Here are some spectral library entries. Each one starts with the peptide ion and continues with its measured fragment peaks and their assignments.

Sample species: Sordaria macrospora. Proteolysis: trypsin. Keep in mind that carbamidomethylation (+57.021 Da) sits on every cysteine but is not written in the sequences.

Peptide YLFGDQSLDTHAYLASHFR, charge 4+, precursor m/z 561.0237
161.087 = 16 / 173.055 = 5 "int(GD)" / 173.092 = 6 / 173.128 = 2 "int(SL-CO)"
175.119 = 10 "y1" / 177.102 = 10 "int(FG-CO)" / 187.144 = 4 / 201.123 = 3 "int(SL)"
205.096 = 12 "int(FG)" / 209.103 = 3 "int(HA)" / 214.118 = 3 / 233.164 = 7
235.107 = 2 "int(AY)" / 239.112 = 7 "int(TH)" / 244.092 = 5 "int(DQ)" / 249.159 = 100 "a2"
259.108 = 4 / 263.102 = 21 / 277.120 = 3 / 277.153 = 23 "b2"
301.113 = 3 "int(GDQ)" / 309.156 = 4 "y5++" / 310.149 = 2 "int(THA)" / 320.124 = 9 "int(FGD)"
322.186 = 7 "y2" / 337.149 = 6 / 354.140 = 2 "int(DTH)" / 392.145 = 16
410.195 = 5 / 431.173 = 2 / 442.217 = 2 "y3-NH3" / 445.714 = 7
459.245 = 7 "y3" / 530.247 = 2 / 546.280 = 17 "y4" / 553.308 = 20
617.309 = 82 "y5" / 625.291 = 5 / 647.304 = 2 / 672.313 = 2
715.865 = 3 "y12++" / 718.327 = 5 / 730.400 = 28 "y6" / 748.349 = 9
789.367 = 4 / 801.373 = 8 / 819.389 = 29 / 845.407 = 3
872.415 = 12 "y15-NH3++" / 890.427 = 23 / 893.462 = 50 "y7" / 907.461 = 4
909.420 = 7 "y16++" / 909.932 = 13 / 925.398 = 2 / 961.450 = 2
964.495 = 49 "y8" / 1101.554 = 13 "y9" / 1202.593 = 13 "y10" / 1317.617 = 18 "y11"
1431.747 = 2 / 1517.749 = 29 "y13" / 1628.767 = 10 "y14-NH3" / 1760.810 = 6 "y15"
Confidence in the match: very high

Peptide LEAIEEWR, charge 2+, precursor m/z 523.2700
74.059 = 6 / 84.045 = 11 "Imm-E-H2O" / 84.081 = 7 / 86.097 = 100 "Imm-L/I"
101.071 = 7 / 102.055 = 8 "Imm-E" / 108.044 = 6 / 110.071 = 5
120.081 = 22 / 129.102 = 13 / 130.050 = 50 / 130.086 = 3
136.076 = 7 / 147.076 = 94 / 147.112 = 8 / 157.133 = 3
158.092 = 7 "y1-NH3" / 173.092 = 3 / 175.119 = 18 "y1" / 185.165 = 79
197.254 = 6 / 201.087 = 11 / 212.103 = 7 / 213.160 = 21
215.138 = 28 "a2" / 216.098 = 14 / 218.113 = 25 / 243.134 = 24 "b2"
261.157 = 8 / 278.114 = 3 / 286.151 = 4 / 294.181 = 14
301.792 = 5 / 301.835 = 4 / 314.170 = 7 "b3" / 329.182 = 14
341.182 = 6 / 341.229 = 6 / 343.171 = 3 / 358.208 = 65
361.196 = 9 "y2" / 405.712 = 6 / 422.239 = 11 / 489.201 = 3
490.243 = 6 "y3" / 493.277 = 17 / 505.278 = 17 / 506.236 = 15
562.296 = 8 / 580.310 = 19 / 618.361 = 12 / 619.283 = 21 "y4"
681.362 = 3 / 699.381 = 7 / 709.361 = 4 / 727.374 = 10
729.394 = 3 / 732.368 = 11 "y5" / 803.402 = 42 "y6" / 810.415 = 24
828.424 = 9 / 833.453 = 38 / 871.465 = 4 / 932.458 = 9 "y7"
Confidence in the match: very high

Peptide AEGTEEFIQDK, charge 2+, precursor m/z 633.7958
101.070 = 5 "Imm-Q" / 102.055 = 40 "Imm-E" / 110.071 = 8 / 120.081 = 17 "Imm-F"
126.431 = 3 / 129.102 = 19 "y1-H2O" / 130.086 = 10 "y1-NH3" / 136.076 = 21
141.065 = 4 "int(GT-H2O)" / 146.060 = 3 / 147.113 = 16 "y1" / 155.081 = 28
159.076 = 10 "int(GT)" / 173.092 = 100 "a2" / 175.118 = 6 / 201.087 = 75 "b2"
203.102 = 3 "int(TE-CO)" / 213.087 = 11 "int(TE-H2O)" / 231.097 = 14 "int(TE)" / 234.123 = 10
241.081 = 13 "int(EE-H2O)" / 242.113 = 4 / 242.148 = 3 "int(IQ)" / 244.092 = 5 "int(QD)"
258.109 = 7 "b3" / 259.092 = 4 "int(EE)" / 261.159 = 3 "int(FI)" / 262.140 = 26 "y2"
270.109 = 13 / 299.139 = 10 / 313.150 = 3 / 314.136 = 4
341.146 = 3 "b4-H2O" / 357.178 = 3 "int(IQD)" / 359.154 = 3 "b4" / 370.123 = 3
372.188 = 22 "y3-H2O" / 373.172 = 24 "y3-NH3" / 381.139 = 6 / 388.148 = 4
390.198 = 32 "y3" / 399.152 = 10 / 417.164 = 4 "int(EGTE)" / 426.739 = 4
503.281 = 35 "y4" / 504.240 = 4 / 524.748 = 12 "y9-H2O++" / 528.192 = 3
546.217 = 4 / 564.233 = 4 / 603.268 = 3 / 650.351 = 41 "y5"
729.713 = 4 / 754.415 = 3 / 761.375 = 5 "y6-H2O" / 779.392 = 45 "y6"
834.460 = 7 / 851.466 = 23 / 890.421 = 14 "y7-H2O" / 908.434 = 42 "y7"
1005.489 = 13 / 1009.484 = 18 "y8" / 1048.482 = 17 / 1066.505 = 85 "y9"
Confidence in the match: very high

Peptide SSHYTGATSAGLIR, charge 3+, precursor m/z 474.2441
110.071 = 10 "Imm-H" / 129.065 = 1 "int(GA)" / 131.081 = 6 "int(TG-CO)" / 136.076 = 4 "Imm-Y"
143.118 = 3 / 147.077 = 1 "a2" / 153.066 = 3 / 156.113 = 3
159.077 = 5 "int(TG)" / 161.092 = 4 "int(TS-CO)" / 171.076 = 5 "int(TS-H2O)" / 175.119 = 15 "y1"
189.088 = 4 "int(TS)" / 198.785 = 1 / 242.148 = 1 "int(AGL)" / 271.176 = 7 "y2-NH3"
273.134 = 1 "int(HY-CO)" / 276.110 = 3 / 288.202 = 13 "y2" / 294.118 = 5 "b3-H2O"
301.129 = 6 "int(HY)" / 312.130 = 12 "b3" / 315.178 = 2 / 328.196 = 1
338.146 = 1 / 338.656 = 4 / 341.206 = 4 / 343.646 = 2 "b7-H2O++"
380.175 = 4 / 385.166 = 2 / 394.173 = 3 "b8-H2O++" / 401.287 = 9 "y3"
414.686 = 2 / 415.178 = 4 / 420.170 = 2 / 423.691 = 4
428.683 = 7 / 437.688 = 4 "b9-H2O++" / 441.282 = 2 "y4-NH3" / 447.200 = 3
450.204 = 1 / 458.308 = 100 "y4" / 512.319 = 1 "y5-NH3" / 523.222 = 2
529.231 = 2 / 529.345 = 51 "y5" / 558.229 = 2 "b5-H2O" / 576.241 = 5 "b5"
598.367 = 2 "y6-H2O" / 615.247 = 6 "b6-H2O" / 616.379 = 47 "y6" / 616.485 = 1
633.262 = 10 "b6" / 658.287 = 2 / 676.306 = 5 "a7" / 681.410 = 2
686.284 = 5 "b7-H2O" / 704.301 = 19 "b7" / 717.425 = 7 "y7" / 787.339 = 9 "b8-H2O"
805.339 = 2 "b8" / 827.472 = 1 "y9-H2O" / 856.356 = 7 / 874.370 = 4 "b9-H2O"
Confidence in the match: very high

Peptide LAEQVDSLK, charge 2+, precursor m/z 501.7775
70.066 = 4 / 72.081 = 10 "Imm-V" / 74.060 = 2 / 84.045 = 5 "Imm-E-H2O"
84.081 = 6 "Imm-K-NH3" / 86.097 = 100 "Imm-L/I" / 102.056 = 5 "Imm-E" / 110.072 = 3
120.081 = 1 / 126.487 = 1 / 129.066 = 3 / 129.102 = 10 "y1-H2O"
130.087 = 5 "y1-NH3" / 136.076 = 3 / 147.113 = 11 "y1" / 157.133 = 46 "a2"
173.093 = 4 "int(AE-CO)" / 173.129 = 2 "int(SL-CO)" / 175.120 = 4 / 183.112 = 1 "int(SL-H2O)"
185.129 = 39 "b2" / 185.165 = 3 / 197.895 = 1 / 199.181 = 12
201.087 = 5 "int(AE)" / 201.123 = 5 "int(SL)" / 212.102 = 1 / 213.161 = 1
227.176 = 3 / 240.098 = 9 "int(EQ-H2O)" / 258.110 = 4 "int(EQ)" / 260.198 = 4 "y2"
272.172 = 3 / 304.161 = 7 / 311.174 = 1 / 314.171 = 3 "b3"
331.200 = 1 / 339.167 = 2 / 343.162 = 1 "int(QVD)" / 347.229 = 13 "y3"
462.256 = 19 "y4" / 561.324 = 19 "y5" / 647.300 = 2 / 671.371 = 2 "y6-H2O"
672.358 = 7 "y6-NH3" / 689.383 = 13 "y6" / 758.335 = 2 / 776.342 = 9
789.412 = 2 / 800.413 = 9 "y7-H2O" / 818.427 = 34 "y7" / 889.463 = 30 "y8"
1002.607 = 3
Confidence in the match: very high